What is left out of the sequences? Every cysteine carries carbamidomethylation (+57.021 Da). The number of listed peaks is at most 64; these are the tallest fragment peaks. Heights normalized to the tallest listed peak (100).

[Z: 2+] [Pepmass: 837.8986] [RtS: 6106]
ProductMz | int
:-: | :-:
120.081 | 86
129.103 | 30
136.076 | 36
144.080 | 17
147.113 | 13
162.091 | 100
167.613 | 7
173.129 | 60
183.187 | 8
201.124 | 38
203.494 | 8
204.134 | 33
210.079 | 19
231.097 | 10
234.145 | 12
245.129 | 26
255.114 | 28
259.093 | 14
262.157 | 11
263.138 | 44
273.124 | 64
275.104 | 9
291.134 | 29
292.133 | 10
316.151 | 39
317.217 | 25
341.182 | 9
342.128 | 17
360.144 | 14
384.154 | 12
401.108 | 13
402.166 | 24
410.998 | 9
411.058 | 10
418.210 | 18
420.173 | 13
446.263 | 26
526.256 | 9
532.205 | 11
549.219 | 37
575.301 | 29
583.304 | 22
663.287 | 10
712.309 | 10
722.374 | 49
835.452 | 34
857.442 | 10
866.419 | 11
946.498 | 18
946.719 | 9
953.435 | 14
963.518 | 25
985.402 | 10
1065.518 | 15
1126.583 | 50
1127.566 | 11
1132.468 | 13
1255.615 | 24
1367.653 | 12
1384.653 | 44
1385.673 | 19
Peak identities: 147.113 y1, 204.134 y2, 317.217 y3, 446.263 y4, 575.301 y5, 722.374 y6, 835.452 y7, 963.518 y8, 1126.583 y9, 1255.615 y10, 1384.653 y11, 291.134 b2, 420.173 b3, 549.219 b4, 953.435 b7, 129.103 y1-H2O, 946.498 y8-NH3, 1367.653 y11-NH3, 273.124 b2-H2O, 402.166 b3-H2O, 162.091 a1, 263.138 a2, 231.097 int. TE, 259.093 int. EE, 120.081 imm. F, 136.076 imm. Y
Ranked matches: {"(ac)-FTEEYQLFEELGK": "85%"}
Backbone bonds with an ion: 11 of 12
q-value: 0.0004
Stretches of unproven order: F1-T2

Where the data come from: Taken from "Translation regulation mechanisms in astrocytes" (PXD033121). This one is from Mus musculus. Proteins were digested with trypsin. Spectra from Q Exactive HF, fragmentation method HCD.